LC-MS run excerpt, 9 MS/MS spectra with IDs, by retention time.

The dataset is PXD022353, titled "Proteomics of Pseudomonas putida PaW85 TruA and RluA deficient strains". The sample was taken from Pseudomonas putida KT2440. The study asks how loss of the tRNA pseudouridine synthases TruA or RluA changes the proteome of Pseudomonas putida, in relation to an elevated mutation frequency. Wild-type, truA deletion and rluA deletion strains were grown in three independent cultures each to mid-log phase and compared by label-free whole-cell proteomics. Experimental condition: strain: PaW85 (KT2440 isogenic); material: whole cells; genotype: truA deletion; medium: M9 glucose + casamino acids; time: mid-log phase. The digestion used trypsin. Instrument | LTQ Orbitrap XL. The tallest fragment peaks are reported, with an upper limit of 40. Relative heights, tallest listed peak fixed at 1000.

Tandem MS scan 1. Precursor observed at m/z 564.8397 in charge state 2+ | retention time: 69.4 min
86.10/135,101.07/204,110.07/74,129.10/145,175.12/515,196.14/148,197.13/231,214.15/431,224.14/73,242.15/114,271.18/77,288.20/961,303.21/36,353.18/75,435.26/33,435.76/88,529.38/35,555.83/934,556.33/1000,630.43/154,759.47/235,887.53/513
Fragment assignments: [(175.12, "y1 +R"), (303.21, "y2 +K"), (529.38, "y4 +LI"), (630.43, "y5 +T"), (759.47, "y6 +E"), (887.53, "y7 +Q"), (242.15, "b2 +QI"), (435.26, "y7-H2O++"), (435.76, "y7-NH3++"), (224.14, "b2-H2O"), (353.18, "b3-NH3"), (101.07, "a1"), (214.15, "a2"), (555.83, "precursor-H2O++"), (556.33, "precursor-NH3++"), (86.10, "imm L/I")]
Peptide: QIQETLIKR (prob. 0.99)
Elemental formula: C49H89N15O15
Matched intensity: 74%
Bonds covered: 6 of 8
Order not fixed by the main ion series: Q1-I2

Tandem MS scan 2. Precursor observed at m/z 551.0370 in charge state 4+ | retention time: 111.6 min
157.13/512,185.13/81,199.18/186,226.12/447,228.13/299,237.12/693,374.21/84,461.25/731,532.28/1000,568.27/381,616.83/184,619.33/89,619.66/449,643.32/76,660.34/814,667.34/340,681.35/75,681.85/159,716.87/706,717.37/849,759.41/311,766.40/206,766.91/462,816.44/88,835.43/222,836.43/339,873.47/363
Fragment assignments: [(374.21, "y4"), (461.25, "y5 +S"), (532.28, "y6 +A"), (660.34, "y7 +Q"), (759.41, "y8 +V"), (185.13, "b2 +AI"), (835.43, "b16++"), (643.32, "y7-NH3"), (157.13, "a2")]
Peptide: AIMEAADKTDSPVIVQASAGAR (prob. 0.90)
Elemental formula: C92H157N27O33S
Matched intensity: 38%
Bonds covered: 6 of 21
Order not fixed by the main ion series: A1-I2, M3-I14, A19-R22

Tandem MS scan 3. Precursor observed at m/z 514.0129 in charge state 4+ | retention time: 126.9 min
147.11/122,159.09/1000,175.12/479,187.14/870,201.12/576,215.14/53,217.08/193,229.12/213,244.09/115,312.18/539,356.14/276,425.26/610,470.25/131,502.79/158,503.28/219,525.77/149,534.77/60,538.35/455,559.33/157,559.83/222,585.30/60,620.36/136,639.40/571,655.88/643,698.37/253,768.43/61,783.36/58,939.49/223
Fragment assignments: [(175.12, "y1 +R"), (312.18, "y2 +H"), (425.26, "y3 +L"), (538.35, "y4 +L"), (639.40, "y5 +T"), (768.43, "y6 +E"), (939.49, "y8 +GN"), (470.25, "y8++"), (534.77, "y9++ +E"), (585.30, "y10++ +T"), (215.14, "b2 +TL"), (698.37, "b6"), (525.77, "y9-H2O++"), (187.14, "a2"), (244.09, "internal NE"), (356.14, "internal PEE"), (159.09, "imm W")]
Peptide: TLKPEEWTEGNETLLHR (prob. 0.99)
Elemental formula: C90H141N25O30
Matched intensity: 69%
Bonds covered: 11 of 16
Order not fixed by the main ion series: T1-L2, K3-E6, G10-N11

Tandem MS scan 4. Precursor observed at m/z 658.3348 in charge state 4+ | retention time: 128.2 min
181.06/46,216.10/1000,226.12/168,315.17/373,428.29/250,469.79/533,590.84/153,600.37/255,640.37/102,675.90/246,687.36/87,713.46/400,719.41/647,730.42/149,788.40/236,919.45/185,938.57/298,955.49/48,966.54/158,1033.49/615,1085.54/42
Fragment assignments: [(730.42, "y6"), (966.54, "y8 +HV"), (590.84, "y10++ +TI"), (640.37, "y11++ +V"), (675.90, "y12++ +A"), (719.41, "y13++ +S"), (955.49, "y17++"), (216.10, "b2 +SQ"), (315.17, "b3 +V")]
Peptide: SQVFSTADDNQSAVTIHVLQGERK (prob. 0.90)
Elemental formula: C111H180N34O40
Matched intensity: 48%
Bonds covered: 9 of 23
Order not fixed by the main ion series: S1-Q2, F4-A7, D8-Q11, T15-I16, H17-V18, L19-K24
Another precursor seems to contribute: RLQASMTMNPQLTAPIAK (3+, m/z 657.69): y4 428.29, y6 600.37, b6 687.36, y7 713.46, b7 788.40, b8 919.45, y9 938.57, b9 1033.49

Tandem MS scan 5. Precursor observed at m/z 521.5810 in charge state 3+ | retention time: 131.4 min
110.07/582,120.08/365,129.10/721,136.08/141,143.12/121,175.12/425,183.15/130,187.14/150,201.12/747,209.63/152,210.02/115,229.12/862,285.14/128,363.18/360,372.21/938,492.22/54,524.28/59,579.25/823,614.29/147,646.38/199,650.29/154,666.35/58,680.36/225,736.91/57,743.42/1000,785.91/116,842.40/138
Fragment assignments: [(363.18, "y3 +MRG"), (492.22, "y4 +E"), (579.25, "y5 +S"), (650.29, "y6 +A"), (285.14, "b2 +FH"), (614.29, "b5 +TLD"), (842.40, "b7 +ID"), (110.07, "imm H"), (120.08, "imm F")]
Peptide: FHTLDIDAASEMRG (prob. 0.99)
Elemental formula: C66H103N19O23S
Matched intensity: 31%
Bonds covered: 7 of 13
Order not fixed by the main ion series: F1-H2, T3-D5, I6-D7, M12-G14

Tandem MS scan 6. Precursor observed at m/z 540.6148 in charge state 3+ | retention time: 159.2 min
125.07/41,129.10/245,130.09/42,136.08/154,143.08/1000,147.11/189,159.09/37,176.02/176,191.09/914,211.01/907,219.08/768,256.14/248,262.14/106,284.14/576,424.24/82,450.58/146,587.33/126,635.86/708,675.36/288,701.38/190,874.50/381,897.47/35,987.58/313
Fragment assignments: [(147.11, "y1 +K"), (262.14, "y2 +D"), (874.50, "y8"), (987.58, "y9 +I"), (587.33, "y10++ +W"), (635.86, "y11++ +P"), (424.24, "y11+++"), (701.38, "y12++ +M"), (219.08, "b2 +SM"), (129.10, "y1-H2O"), (130.09, "y1-NH3"), (191.09, "a2"), (256.14, "internal PW-CO"), (284.14, "internal PW"), (159.09, "imm W")]
Peptide: SMMPWISANKIVDK (prob. 0.99)
Elemental formula: C72H118N18O20S2
Matched intensity: 64%
Bonds covered: 7 of 13
Order not fixed by the main ion series: S1-M2, S7-V12

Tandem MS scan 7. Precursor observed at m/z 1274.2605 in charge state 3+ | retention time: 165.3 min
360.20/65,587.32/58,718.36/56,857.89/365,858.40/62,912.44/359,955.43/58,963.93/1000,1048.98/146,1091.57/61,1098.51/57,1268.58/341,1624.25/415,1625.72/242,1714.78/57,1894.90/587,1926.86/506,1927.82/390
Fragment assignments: [(360.20, "y4"), (587.32, "y6 +NL"), (718.36, "y7 +M"), (912.44, "y9 +GH"), (1714.78, "y17"), (857.89, "y17++"), (1926.86, "y19 +PD"), (963.93, "y19++"), (1048.98, "y21++ +GL"), (1098.51, "y22++ +V"), (1624.25, "y33++"), (1091.57, "b10"), (1625.72, "b16"), (1894.90, "b19 +VGL"), (955.43, "y19-NH3++"), (1268.58, "precursor-NH3+++")]
Peptide: LC[Carbamidomethyl]ATQPHGLISGSGMDVGLPDGQMGNSEVGHMNLGAGR (prob. 0.90)
Elemental formula: C156H254N50O54S4
Matched intensity: 91%
Bonds covered: 10 of 37
Order not fixed by the main ion series: L1-Q5, P6-I10, S11-D16, G18-L19, P20-D21, G22-V29, G30-H31, N33-L34, G35-R38

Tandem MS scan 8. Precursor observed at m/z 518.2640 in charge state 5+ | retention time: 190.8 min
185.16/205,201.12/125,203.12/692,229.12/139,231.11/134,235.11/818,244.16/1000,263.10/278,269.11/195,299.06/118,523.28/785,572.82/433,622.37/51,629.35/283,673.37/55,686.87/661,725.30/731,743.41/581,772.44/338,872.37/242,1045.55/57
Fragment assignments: [(244.16, "y2 +PK"), (622.37, "y5 +HIQ"), (1045.55, "y9"), (523.28, "y9++"), (572.82, "y10++ +V"), (629.35, "y11++ +L"), (686.87, "y12++ +D"), (743.41, "y13++ +L"), (269.11, "b2 +MH"), (725.30, "b7"), (872.37, "b8 +F"), (201.12, "internal LD-CO"), (203.12, "internal MV-CO"), (229.12, "internal LD"), (231.11, "internal MV"), (235.11, "internal DF-CO"), (263.10, "internal DF")]
Peptide: MHGLGNDFMVLDLVSQHAHIQPK (prob. 0.90)
Elemental formula: C114H179N33O32S2
Matched intensity: 91%
Bonds covered: 10 of 22
Order not fixed by the main ion series: M1-H2, G3-D7, M9-V10, S15-A18, H19-Q21, P22-K23

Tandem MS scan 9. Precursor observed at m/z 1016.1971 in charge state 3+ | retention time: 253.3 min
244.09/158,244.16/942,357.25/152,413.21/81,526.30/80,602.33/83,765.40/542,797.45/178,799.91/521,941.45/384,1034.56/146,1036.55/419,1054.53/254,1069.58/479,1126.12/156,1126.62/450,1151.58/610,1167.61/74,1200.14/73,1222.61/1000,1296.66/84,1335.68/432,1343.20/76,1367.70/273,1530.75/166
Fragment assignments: [(244.16, "y2 +PK"), (357.25, "y3 +L"), (602.33, "y6 +GGM"), (765.40, "y7 +Y"), (1036.55, "y10 +GTI"), (1151.58, "y11 +D"), (1222.61, "y12 +A"), (1335.68, "y13 +I"), (413.21, "b4"), (526.30, "b5 +L"), (797.45, "b8 +TGL"), (244.09, "internal NE")]
Peptide: QGQVLTGLTTEQVNELIADGTIYGGMLPK (prob. 0.90)
Elemental formula: C133H220N34O45S
Matched intensity: 60%
Bonds covered: 11 of 28
Order not fixed by the main ion series: Q1-V4, T6-L8, T9-L16, G20-I22, G24-M26, P28-K29
Another precursor seems to contribute: APYGLYAELLSGTAFTMAR (2+, m/z 1016.51): y9 941.45, y10 1054.53, y12 1296.66, y13 1367.70